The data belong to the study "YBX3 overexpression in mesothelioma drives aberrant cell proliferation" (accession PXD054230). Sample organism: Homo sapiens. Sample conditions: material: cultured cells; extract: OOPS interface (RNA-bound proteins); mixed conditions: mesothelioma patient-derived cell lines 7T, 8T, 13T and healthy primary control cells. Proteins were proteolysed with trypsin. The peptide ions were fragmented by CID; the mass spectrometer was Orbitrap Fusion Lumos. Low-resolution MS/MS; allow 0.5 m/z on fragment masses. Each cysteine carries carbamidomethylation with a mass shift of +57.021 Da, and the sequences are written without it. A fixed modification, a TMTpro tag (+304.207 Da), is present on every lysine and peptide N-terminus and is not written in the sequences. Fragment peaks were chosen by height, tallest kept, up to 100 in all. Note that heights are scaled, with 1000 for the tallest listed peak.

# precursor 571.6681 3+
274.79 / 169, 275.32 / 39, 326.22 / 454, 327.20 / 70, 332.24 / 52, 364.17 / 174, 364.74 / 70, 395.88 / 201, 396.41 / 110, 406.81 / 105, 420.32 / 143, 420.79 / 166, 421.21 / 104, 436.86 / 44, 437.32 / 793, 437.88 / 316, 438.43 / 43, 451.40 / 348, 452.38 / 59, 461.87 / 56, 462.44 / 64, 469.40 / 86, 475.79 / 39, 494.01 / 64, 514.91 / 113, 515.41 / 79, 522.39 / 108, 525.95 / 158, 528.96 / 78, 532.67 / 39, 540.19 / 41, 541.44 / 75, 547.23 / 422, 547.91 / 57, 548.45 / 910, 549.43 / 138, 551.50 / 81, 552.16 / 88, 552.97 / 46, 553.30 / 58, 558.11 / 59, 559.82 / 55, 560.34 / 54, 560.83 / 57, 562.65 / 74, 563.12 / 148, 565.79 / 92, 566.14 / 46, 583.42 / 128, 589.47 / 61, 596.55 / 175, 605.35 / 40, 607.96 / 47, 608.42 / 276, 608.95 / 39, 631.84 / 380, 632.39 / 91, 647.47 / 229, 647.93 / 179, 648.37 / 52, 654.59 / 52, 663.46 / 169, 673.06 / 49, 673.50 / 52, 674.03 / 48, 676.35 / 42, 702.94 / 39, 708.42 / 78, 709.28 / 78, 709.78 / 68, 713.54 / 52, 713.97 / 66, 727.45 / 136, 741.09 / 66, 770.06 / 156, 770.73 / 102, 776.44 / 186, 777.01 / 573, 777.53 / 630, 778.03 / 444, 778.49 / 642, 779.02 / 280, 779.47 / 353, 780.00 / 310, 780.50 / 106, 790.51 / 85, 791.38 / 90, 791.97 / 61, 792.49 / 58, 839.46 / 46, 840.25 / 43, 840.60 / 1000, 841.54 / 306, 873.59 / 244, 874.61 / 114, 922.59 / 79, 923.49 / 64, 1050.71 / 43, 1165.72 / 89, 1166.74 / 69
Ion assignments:
y2++	274.79
b4++	420.79
y5++	437.32
y1+	451.40
b5++	469.40
y6++	494.01
b6++	525.95
y2+	548.45
y2+ 13C	549.43
prec-H2O+++	565.79
b7++	583.42
b8++ or y8++	631.84
y3+	663.46
b3+	727.45
y4+	776.44
b4+	840.60
b4+ 13C	841.54
y5+	873.59
y5+ 13C	874.61
b6+	1050.71
b7+	1165.72
b7+ 13C	1166.74
ID: FQM(ox)IPLDPK
Confidence: very high, 99%
Also possible: none
Modified residues: oxidation on M3
Molecular formula: C67[13C]14H131N13[15N]4O20S
Precursor error: -0.2 ppm
Matched intensity: 37%
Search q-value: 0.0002
Species: Homo sapiens
Neutral mass: 1711.982 Da
Order not shown by the fragments: F1-M3